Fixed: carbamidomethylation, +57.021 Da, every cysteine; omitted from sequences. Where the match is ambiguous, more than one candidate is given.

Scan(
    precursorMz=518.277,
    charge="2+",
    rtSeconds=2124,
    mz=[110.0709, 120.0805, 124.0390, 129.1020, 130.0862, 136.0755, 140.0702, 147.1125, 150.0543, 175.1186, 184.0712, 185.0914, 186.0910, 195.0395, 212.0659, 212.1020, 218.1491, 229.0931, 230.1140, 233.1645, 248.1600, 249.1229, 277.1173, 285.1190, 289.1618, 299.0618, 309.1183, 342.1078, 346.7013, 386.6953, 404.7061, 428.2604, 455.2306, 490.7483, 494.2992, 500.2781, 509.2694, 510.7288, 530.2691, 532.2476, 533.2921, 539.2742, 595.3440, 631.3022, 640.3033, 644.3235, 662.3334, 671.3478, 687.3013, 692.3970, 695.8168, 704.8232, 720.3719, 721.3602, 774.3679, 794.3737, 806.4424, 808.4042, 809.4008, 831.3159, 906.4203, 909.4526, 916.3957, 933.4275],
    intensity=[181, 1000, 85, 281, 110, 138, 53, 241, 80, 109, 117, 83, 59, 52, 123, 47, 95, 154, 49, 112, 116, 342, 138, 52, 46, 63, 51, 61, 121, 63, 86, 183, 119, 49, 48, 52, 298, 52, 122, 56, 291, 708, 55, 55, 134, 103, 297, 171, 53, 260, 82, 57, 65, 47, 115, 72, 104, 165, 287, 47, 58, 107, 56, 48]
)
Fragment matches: y1-H2O at 129.1020, y1-NH3 at 130.0862, Y immonium at 136.0755, y1 at 147.1125, b2-H2O at 212.1020, y2 at 218.1491, b2 at 230.1140, y6^2 at 346.7013, y4 at 494.2992, prec-H2O^2 at 509.2694, y5 at 595.3440, b6-H2O at 687.3013, y6 at 692.3970, y7 at 806.4424
Peptide call: QTNPTYLAK, very high, 99%
Modified residues: none
Calculated mass: 1034.5397 Da
Share of listed intensity explained: 22%
Backbone bonds with an ion: 6 of 8
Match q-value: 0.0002
Specificity: one end was not made by the enzyme
Order not shown by the fragments: Q1-T2, Y6-L7

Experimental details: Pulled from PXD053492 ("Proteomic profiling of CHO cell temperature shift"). organism=Cricetulus griseus. Experimental condition: strain: CHO-K1 (monoclonal antibody producing); material: cells; medium: SFM-II; treatment: 37 °C (no shift). Digestion: trypsin. The instrument was Orbitrap Eclipse, and the fragmentation method was HCD.